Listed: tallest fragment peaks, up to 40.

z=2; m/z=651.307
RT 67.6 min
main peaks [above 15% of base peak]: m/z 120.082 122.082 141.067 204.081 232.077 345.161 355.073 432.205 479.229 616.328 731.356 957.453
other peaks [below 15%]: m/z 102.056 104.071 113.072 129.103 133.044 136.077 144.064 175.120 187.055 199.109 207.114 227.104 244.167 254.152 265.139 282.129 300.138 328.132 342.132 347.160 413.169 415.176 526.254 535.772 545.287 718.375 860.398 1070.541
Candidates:
1) C[Carbamidomethyl]ALPEDAIPC[Carbamidomethyl]R	very strong
Modified residues: carbamidomethylation on C1 and carbamidomethylation on C10; Share of listed intensity explained: 75%; Bonds covered: 8 of 10; Observed mass: 1300.599 Da; Order not fixed by the main ion series: C1-A2, P9-C10
Assignments: 232.077 -> b2, 345.161 -> b3, 957.453 -> y8, 432.205 -> y3, 204.081 -> a2, 616.328 -> y5, 479.229 -> y8^2, 731.356 -> y6, 860.398 -> y7, 175.120 -> y1, 342.132 -> int(PED), 413.169 -> int(PEDA), 227.104 -> int(PE), 133.044 -> a1, 415.176 -> y3-NH3, 545.287 -> y4, 199.109 -> int(PE-CO), 526.254 -> int(PEDAI), 102.056 -> Imm-E, 1070.541 -> y9, 535.772 -> y9^2

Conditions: The study covers Ixodes scapularis and Oryctolagus cuniculus. Sample conditions: extract: urea protein extract, trypsin digest. Proteins were digested with trypsin. The spectra were recorded on Q Exactive HF.